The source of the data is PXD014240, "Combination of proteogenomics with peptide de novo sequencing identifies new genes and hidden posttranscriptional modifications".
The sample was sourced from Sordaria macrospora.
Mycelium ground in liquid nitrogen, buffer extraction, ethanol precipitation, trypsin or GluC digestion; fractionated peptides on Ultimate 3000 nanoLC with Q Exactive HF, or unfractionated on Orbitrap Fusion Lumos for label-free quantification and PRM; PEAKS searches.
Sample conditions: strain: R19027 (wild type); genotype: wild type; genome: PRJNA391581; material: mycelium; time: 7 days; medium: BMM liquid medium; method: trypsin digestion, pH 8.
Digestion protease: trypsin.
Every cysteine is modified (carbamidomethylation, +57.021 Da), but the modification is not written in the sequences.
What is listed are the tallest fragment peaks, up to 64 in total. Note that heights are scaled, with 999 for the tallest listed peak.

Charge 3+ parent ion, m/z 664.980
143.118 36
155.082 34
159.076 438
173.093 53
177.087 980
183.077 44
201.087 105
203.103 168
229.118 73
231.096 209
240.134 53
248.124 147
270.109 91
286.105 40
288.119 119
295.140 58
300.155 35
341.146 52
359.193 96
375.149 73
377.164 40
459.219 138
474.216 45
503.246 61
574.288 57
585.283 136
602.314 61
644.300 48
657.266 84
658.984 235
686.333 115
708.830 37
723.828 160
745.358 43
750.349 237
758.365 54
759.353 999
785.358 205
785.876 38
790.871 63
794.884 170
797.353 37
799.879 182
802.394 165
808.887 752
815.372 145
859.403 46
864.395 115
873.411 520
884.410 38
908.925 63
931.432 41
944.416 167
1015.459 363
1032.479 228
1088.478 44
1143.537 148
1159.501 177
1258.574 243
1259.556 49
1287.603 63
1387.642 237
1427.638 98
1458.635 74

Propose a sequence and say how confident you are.
TEKPETEEAKSSEAVEASA
Conf.: 0.99

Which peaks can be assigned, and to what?
159.076 = y2-H2O, 173.093 = internal EA-CO, 177.087 = y2, 183.077 = internal EA-H2O, 201.087 = internal EA, 203.103 = a2, 229.118 = internal VE, 231.096 = b2, 248.124 = y3, 270.109 = internal SEA-H2O, 288.119 = internal SEA, 300.155 = internal EAV, 359.193 = b3, 375.149 = internal SSEA, 377.164 = y4, 585.283 = b5, 657.266 = internal PETEEA, 658.984 = precursor-H2O+++, 686.333 = b6, 723.828 = b13++, 750.349 = b14-H2O++, 759.353 = b14++, 797.353 = b7-H2O, 799.879 = b15-H2O++, 808.887 = b15++, 815.372 = b7, 864.395 = b16-H2O++, 873.411 = b16++, 908.925 = b17++, 944.416 = b8, 1015.459 = b9, 1032.479 = y11-NH3, 1143.537 = b10

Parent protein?
PWWP domain-containing protein (SMACR_04341, A0A8S9A1I4), residues 623 to 641.

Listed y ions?
y2, y3 and y4.

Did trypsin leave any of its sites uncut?
1, located after K10.